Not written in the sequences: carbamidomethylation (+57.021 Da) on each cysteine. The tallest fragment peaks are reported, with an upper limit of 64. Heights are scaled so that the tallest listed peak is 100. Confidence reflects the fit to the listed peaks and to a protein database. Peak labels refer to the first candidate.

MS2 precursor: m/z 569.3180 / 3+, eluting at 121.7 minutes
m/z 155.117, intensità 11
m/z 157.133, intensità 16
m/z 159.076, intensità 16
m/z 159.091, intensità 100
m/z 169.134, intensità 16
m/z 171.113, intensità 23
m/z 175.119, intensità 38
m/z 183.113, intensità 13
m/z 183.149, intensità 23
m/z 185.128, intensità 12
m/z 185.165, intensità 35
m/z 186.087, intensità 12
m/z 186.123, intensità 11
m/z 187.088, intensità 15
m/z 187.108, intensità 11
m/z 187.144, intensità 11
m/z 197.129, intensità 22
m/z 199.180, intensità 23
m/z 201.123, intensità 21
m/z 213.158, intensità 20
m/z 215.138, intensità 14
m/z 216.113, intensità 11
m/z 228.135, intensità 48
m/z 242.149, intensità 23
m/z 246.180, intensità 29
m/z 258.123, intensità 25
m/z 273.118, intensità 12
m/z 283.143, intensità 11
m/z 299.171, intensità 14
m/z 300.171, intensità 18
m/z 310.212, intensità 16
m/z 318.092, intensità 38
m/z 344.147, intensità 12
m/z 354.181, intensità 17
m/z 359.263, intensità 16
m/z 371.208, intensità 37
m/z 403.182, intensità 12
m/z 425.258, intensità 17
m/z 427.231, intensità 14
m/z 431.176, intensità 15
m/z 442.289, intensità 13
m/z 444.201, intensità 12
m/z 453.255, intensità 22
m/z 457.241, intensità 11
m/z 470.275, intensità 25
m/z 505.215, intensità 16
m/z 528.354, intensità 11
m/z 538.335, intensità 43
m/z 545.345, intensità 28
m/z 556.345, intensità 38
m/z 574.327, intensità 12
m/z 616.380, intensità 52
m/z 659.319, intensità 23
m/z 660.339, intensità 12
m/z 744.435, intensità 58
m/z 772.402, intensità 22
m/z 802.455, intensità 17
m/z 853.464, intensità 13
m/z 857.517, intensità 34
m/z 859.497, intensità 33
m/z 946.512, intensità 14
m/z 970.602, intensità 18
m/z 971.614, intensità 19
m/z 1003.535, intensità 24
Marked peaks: 246.180 = y2; 359.263 = y3; 545.345 = y4; 616.380 = y5; 802.455 = y6; 946.512 = y8; 1003.535 = y9; 556.345 = b6; 538.335 = b6-H2O; 228.135 = internal-AVG; 371.208 = internal-AWL; 444.201 = internal-WAW; 470.275 = internal-AWLV; 159.091 = imm(W)
Proposed peptides: {"KVAVGTFGSGWAWLVK": "99%"}
Calculated mass: 1704.9352 Da
Precursor mass error: -1.8 ppm
Matched intensity: 34%
Bond coverage: 8 of 15
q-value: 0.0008
From protein: Superoxide dismutase (sodB, Q1LR01)
Organism: Cupriavidus metallidurans
Precursor neutral mass: 1704.932 Da
Specificity: one end was not made by the enzyme

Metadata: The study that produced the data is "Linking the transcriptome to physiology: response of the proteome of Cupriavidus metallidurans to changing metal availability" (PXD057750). The origin of the sample is Cupriavidus metallidurans CH34. Recorded for this sample: medium: Tris-buffered mineral salt medium with sodium gluconate. Digest: trypsin. Fragmentation: HCD; instrument: Orbitrap Exploris 480.